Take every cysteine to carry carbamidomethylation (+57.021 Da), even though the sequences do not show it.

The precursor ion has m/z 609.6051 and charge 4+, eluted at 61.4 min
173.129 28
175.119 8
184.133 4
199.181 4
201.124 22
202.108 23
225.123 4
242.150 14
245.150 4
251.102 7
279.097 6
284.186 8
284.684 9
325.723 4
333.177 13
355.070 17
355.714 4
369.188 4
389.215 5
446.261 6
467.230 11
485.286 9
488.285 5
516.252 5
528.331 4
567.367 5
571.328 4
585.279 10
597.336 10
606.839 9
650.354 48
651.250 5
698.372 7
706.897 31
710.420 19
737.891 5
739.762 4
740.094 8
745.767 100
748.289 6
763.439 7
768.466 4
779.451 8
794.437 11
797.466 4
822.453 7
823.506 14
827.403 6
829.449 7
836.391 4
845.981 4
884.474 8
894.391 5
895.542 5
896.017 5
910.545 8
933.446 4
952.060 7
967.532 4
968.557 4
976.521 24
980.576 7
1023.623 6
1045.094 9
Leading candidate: VTPLRTEIIISATRPQNVLGEK - 0.99
Protein's organism: Ectocarpus siliculosus
Precursor neutral mass: 2434.391 Da
Residues the ladder does not order: P3-R5, T6-I8, T13-R14, P15-V18, G20-K22
Peak assignments: 173.129 -> a2 | 201.124 -> b2 | 284.186 -> b5++ | 333.177 -> y3 | 446.261 -> y4 | 567.367 -> b5 | 571.328 -> y10++ | 597.336 -> internal PLRTE | 606.839 -> y11++ | 650.354 -> y12++ | 706.897 -> y13++ | 710.420 -> internal PLRTEI | 745.767 -> y20+++ | 763.439 -> y14++ | 779.451 -> y21+++ | 884.474 -> y8 | 910.545 -> b8 | 1023.623 -> b9

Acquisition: Taxon: Ectocarpus siliculosus. Proteins were subjected to digestion with trypsin. Note that the data were acquired on Q Exactive HF-X with HCD fragmentation.